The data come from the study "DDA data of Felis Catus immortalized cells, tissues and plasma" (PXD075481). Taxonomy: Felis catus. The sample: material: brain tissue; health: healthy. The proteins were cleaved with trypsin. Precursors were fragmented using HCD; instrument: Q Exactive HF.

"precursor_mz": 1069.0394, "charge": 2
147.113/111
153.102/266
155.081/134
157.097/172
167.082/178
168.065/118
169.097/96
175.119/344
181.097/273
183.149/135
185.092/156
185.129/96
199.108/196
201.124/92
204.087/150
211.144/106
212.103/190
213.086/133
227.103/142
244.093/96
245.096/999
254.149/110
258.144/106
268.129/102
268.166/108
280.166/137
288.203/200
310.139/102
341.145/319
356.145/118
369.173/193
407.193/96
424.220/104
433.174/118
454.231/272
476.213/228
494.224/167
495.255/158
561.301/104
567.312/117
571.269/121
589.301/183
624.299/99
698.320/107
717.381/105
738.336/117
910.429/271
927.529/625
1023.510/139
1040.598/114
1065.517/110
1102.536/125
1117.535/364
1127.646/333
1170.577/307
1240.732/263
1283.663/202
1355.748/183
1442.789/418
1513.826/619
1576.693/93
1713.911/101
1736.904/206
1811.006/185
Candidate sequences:
1) GVPM(ox)PNELIFITANEANYK 99%
Molecular formula: C96H149N23O30S; Theoretical neutral mass: 2136.0561 Da; Bonds covered: 12 of 18; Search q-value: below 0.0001; Species: Felis catus; Precursor neutral mass: 2136.064 Da; Order not fixed by the main ion series: G1-V2, P5-L8, T12-A13, N17-Y18
Peak annotations:
147.113/111 (y1)
153.102/266 (unknown)
155.081/134 (unknown)
157.097/172 (b2)
167.082/178 (unknown)
168.065/118 (unknown)
169.097/96 (unknown)
175.119/344 (unknown)
181.097/273 (unknown)
183.149/135 (unknown)
185.092/156 (unknown)
185.129/96 (unknown)
199.108/196 (unknown)
201.124/92 (unknown)
204.087/150 (unknown)
211.144/106 (unknown)
212.103/190 (unknown)
213.086/133 (unknown)
227.103/142 (unknown)
244.093/96 (unknown)
245.096/999 (unknown)
254.149/110 (b3)
258.144/106 (unknown)
268.129/102 (unknown)
268.166/108 (unknown)
280.166/137 (unknown)
288.203/200 (unknown)
310.139/102 (unknown)
341.145/319 (unknown)
356.145/118 (unknown)
369.173/193 (unknown)
407.193/96 (y3-NH3)
424.220/104 (y3)
433.174/118 (unknown)
454.231/272 (unknown)
476.213/228 (unknown)
494.224/167 (unknown)
495.255/158 (y4)
561.301/104 (unknown)
567.312/117 (unknown)
571.269/121 (unknown)
589.301/183 (unknown)
624.299/99 (y5)
698.320/107 (unknown)
717.381/105 (unknown)
738.336/117 (y6)
910.429/271 (y8)
927.529/625 (unknown)
1023.510/139 (y9)
1040.598/114 (unknown)
1065.517/110 (unknown)
1102.536/125 (unknown)
1117.535/364 (unknown)
1127.646/333 (unknown)
1170.577/307 (y10)
1240.732/263 (unknown)
1283.663/202 (y11)
1355.748/183 (unknown)
1442.789/418 (unknown)
1513.826/619 (unknown)
1576.693/93 (unknown)
1713.911/101 (unknown)
1736.904/206 (y15)
1811.006/185 (unknown)
Probable second peptide in the scan: EPTPSIASDISLPIATQELR (2+, m/z 1069.55): y1 175.119, b2 227.103, y2 288.203, y8 927.529, y10 1127.646, y11 1240.732, y12 1355.748, y13 1442.789, y14 1513.826